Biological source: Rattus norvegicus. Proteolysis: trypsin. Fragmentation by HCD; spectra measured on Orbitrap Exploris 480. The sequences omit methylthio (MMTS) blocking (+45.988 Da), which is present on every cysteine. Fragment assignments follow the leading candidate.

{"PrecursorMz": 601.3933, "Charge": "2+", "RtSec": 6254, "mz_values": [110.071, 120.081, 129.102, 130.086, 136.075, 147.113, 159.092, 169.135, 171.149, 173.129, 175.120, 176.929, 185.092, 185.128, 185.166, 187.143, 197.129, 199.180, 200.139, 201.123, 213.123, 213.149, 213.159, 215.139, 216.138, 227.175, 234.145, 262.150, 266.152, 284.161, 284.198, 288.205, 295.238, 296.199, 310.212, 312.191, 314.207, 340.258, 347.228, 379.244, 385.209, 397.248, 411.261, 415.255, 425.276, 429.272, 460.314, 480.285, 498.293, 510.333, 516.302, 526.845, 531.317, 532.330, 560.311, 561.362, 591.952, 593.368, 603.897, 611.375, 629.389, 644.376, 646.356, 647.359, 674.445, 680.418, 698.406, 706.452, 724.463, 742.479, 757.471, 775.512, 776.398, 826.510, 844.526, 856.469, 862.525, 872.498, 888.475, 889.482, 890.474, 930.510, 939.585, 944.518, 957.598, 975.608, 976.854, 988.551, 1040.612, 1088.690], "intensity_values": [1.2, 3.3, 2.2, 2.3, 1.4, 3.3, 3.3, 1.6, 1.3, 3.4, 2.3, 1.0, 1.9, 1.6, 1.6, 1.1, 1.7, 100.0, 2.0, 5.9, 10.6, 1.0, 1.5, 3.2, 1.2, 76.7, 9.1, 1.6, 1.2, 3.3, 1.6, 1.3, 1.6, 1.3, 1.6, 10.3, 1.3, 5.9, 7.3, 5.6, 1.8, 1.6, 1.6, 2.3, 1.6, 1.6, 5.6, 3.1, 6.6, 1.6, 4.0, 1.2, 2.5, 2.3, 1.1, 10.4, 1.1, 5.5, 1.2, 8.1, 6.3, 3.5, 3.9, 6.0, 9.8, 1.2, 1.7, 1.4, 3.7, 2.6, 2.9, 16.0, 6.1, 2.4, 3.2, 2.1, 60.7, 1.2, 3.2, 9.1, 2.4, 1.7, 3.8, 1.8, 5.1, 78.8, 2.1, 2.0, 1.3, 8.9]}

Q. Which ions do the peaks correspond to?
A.
- y(1), 147.113
- y(2), 234.145
- y(3), 347.228
- y(4), 460.314
- y(5), 561.362
- y(6), 674.445
- y(8), 862.525
- y(9), 975.608
- y(10), 1088.690
- b(2), 227.175
- b(3), 340.258
- y(1)-H2O, 129.102
- y(1)-NH3, 130.086
- y(7)-H2O++, 379.244
- y(9)-H2O, 957.598
- b(5)-H2O, 510.333
- b(7)-H2O, 724.463
- a(2), 199.180
- internal-LS-CO, 173.129
- internal-TL-CO, 187.143
- internal-TL-H2O, 197.129
- internal-LS, 201.123
- internal-TL, 215.139
- internal-LLS-H2O, 296.199
- internal-LLS, 314.207
- internal-LLST, 415.255
- internal-TLTL, 429.272

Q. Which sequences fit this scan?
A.
1. LLLSTLTLLSK (secure)

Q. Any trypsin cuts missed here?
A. No.